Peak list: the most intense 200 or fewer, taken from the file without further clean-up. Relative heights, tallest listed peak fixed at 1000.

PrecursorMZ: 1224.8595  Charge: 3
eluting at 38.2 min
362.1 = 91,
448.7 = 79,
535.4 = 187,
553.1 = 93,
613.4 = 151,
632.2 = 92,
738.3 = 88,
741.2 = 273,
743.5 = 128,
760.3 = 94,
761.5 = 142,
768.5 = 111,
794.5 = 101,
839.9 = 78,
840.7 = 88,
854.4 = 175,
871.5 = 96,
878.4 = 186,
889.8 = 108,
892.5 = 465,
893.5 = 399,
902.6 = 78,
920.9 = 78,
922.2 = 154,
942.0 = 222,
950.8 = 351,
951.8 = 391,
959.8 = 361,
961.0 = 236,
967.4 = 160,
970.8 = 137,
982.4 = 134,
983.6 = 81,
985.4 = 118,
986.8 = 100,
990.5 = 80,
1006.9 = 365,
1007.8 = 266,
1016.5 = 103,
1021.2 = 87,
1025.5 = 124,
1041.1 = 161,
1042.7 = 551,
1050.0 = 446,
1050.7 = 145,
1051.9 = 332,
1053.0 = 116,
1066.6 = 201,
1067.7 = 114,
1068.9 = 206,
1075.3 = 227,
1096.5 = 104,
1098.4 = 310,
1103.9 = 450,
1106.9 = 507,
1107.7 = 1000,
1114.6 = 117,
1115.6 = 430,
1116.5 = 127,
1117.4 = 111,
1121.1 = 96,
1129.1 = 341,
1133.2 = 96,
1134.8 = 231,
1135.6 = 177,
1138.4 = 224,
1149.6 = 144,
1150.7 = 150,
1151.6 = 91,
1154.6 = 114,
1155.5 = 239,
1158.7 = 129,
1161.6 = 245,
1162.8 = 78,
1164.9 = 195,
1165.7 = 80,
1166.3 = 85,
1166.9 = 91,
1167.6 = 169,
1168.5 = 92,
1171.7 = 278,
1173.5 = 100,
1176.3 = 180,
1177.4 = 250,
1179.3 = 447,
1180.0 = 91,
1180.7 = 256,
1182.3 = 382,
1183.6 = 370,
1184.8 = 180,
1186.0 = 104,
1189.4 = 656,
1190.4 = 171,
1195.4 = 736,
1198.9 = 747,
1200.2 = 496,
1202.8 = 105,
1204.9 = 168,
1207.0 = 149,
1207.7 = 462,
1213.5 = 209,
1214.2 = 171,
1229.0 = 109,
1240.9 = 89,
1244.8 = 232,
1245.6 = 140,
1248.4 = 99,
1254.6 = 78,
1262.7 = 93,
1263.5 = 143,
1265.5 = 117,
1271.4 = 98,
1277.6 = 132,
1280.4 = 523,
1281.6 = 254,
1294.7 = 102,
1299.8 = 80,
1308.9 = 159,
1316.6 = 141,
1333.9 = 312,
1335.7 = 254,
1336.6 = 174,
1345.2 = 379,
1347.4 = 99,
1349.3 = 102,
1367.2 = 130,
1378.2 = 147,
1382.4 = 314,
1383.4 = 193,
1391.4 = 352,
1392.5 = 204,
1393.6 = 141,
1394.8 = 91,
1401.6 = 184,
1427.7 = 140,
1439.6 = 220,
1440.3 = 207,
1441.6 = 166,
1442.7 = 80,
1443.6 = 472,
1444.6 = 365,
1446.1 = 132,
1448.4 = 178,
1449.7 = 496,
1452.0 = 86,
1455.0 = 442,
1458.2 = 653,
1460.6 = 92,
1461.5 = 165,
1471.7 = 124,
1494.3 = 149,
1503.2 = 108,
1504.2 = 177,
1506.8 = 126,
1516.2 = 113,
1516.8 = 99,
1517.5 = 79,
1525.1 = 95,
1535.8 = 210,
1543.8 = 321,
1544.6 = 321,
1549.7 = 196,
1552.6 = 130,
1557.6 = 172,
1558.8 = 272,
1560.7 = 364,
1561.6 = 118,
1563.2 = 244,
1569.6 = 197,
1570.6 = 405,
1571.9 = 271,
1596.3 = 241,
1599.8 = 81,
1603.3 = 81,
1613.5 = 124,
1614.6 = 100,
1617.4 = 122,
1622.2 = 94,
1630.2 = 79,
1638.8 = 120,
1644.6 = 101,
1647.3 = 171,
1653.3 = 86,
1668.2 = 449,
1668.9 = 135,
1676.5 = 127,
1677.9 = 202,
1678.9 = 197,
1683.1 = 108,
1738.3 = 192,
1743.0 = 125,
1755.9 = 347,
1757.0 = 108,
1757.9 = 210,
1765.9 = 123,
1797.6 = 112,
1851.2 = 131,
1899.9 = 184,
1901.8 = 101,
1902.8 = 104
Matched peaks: 535.4 is y5; 892.5 is y8; 1167.6 is y10; 1443.6 is y12; 1571.9 is y13; 1755.9 is y15; 878.4 is y15^2; 1050.0 is y18^2; 1106.9 is y19^2; 1200.2 is y21^2; 1543.8 is y27^2; 985.4 is b8; 1460.6 is b12; 959.8 is b16^2; 1051.9 is b18^2; 1115.6 is b19^2; 1333.9 is b22^2; 1391.4 is b23^2; 1569.6 is b26^2; 990.5 is y9-17; 1560.7 is b26-18^2; 1280.4 is y11 or y22^2; 1168.5 is y10+i; 1444.6 is y12+i; 1757.0 is y15+i
Peptide: EC[+57.0215]C[+57.0215]HGDLLEC[+57.0215]ADDRADLAKYIC[+57.0215]DNQDTISSK (confidence 0.99)
Molecular formula: C147H234N44O58S4
Error: -0.8 ppm
Backbone bonds with an ion: 12 of 30
Taxon: Bos taurus
Precursor neutral mass: 3671.557 Da
Residues whose order the peaks leave open: E1-H4, G5-L8, E9-C10, A11-D12, R14-D16, L17-A18, Y20-I21, N24-D26, T27-K31

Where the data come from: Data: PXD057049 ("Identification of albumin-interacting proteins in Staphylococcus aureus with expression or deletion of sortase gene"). This one is from Staphylococcus aureus. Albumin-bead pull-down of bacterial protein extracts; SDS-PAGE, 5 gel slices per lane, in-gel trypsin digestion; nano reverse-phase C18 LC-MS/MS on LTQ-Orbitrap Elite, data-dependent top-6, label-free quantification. Recorded for this sample: genotype: srtA deletion; treatment: albumin bait; extract: albumin pull-down. Digestion: trypsin. The peptide ions were fragmented by CID; the mass spectrometer was LTQ Orbitrap Elite. Fragments were measured at unit resolution, so match them within 0.5 m/z.